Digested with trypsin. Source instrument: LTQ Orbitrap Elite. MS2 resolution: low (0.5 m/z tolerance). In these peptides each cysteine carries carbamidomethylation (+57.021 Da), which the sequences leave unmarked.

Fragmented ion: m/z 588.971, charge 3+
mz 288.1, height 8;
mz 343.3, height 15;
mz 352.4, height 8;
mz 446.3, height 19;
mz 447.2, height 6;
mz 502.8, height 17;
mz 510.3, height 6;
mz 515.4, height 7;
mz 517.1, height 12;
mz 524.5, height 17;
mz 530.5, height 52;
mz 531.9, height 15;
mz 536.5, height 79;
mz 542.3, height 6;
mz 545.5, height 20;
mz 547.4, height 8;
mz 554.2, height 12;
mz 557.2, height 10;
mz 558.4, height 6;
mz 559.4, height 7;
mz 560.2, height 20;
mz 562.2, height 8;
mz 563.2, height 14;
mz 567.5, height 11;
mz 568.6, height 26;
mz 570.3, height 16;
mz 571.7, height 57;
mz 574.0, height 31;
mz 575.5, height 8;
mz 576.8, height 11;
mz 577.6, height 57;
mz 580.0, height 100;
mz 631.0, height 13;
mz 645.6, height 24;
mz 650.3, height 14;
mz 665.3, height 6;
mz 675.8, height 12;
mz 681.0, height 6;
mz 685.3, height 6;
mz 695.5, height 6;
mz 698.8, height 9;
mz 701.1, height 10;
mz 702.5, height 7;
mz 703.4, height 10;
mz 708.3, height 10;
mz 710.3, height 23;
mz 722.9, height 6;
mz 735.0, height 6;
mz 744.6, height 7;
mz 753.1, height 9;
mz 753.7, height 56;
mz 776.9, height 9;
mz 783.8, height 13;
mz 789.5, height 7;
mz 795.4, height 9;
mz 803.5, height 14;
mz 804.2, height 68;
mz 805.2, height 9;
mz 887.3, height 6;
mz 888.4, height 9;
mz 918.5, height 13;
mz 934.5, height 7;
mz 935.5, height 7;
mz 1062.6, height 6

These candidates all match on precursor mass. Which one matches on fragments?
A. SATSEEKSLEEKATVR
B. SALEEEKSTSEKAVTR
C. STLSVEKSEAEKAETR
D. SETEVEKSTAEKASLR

It's A: SATSEEKSLEEKATVR. The matched b and y ions number 13 for A, 11 for B, 5 for C and 11 for D.

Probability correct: 99%
Fragment matches: 536.5: y14+++; 804.2: y14++; 753.7: y13++; 645.6: y11++; 710.3: y12++; 560.2: y15+++; 446.3: y4; 502.8: y13+++; 531.9: b10++; 517.1: y9++; 703.4: y6; 352.4: y6++; 744.6: y13-H2O++; 447.2: y4 M+1; 685.3: y6-H2O; 1062.6: b10